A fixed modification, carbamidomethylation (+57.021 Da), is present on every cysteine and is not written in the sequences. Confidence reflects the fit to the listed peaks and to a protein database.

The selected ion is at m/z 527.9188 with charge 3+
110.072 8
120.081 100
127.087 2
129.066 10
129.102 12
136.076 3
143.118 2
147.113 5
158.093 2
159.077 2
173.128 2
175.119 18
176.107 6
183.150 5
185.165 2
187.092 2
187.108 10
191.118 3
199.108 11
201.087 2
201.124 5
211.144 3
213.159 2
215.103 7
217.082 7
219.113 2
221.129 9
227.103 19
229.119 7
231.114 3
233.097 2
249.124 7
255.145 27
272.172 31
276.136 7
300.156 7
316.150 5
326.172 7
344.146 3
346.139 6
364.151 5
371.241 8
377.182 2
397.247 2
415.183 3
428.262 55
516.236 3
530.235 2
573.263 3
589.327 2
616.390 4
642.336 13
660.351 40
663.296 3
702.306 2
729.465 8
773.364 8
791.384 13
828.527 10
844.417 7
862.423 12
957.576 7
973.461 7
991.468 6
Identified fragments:
175.119	y1
272.172	y2
371.241	y3
428.262	y4
660.351	y6
791.384	y7
862.423	y8
991.468	y9
129.066	b2
276.136	b3
377.182	b4
158.093	y1-NH3
255.145	y2-NH3
642.336	y6-H2O
844.417	y8-H2O
973.461	y9-H2O
573.263	b6-H2O
702.306	b7-H2O
159.077	TG internal
187.108	DV-CO internal
191.118	AF-CO internal
201.087	EA internal
201.124	VE-CO internal
215.103	DV internal
217.082	TD internal
219.113	AF internal
221.129	FT-CO internal
229.119	VE internal
231.114	FT-H2O internal
233.097	MT internal
249.124	FT internal
300.156	VEA internal
316.150	TDV internal
344.146	DVE internal
346.139	FTD-H2O internal
364.151	FTD internal
415.183	DVEA internal
120.081	imm F
Proposed peptide: GAFTDVEAMMTGVPR [99%]
Error: +1.2 ppm
Species: Myxococcus xanthus
Residues whose order the peaks leave open: G1-A2, D5-V6, M10-T11

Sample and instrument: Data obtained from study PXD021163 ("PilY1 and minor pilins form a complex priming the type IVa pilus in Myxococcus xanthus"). The specimen is from Myxococcus xanthus DK 1622. Experimental condition: strain: DK1622 derivative. Proteolysis was carried out with trypsin. The peptides were measured on Q Exactive.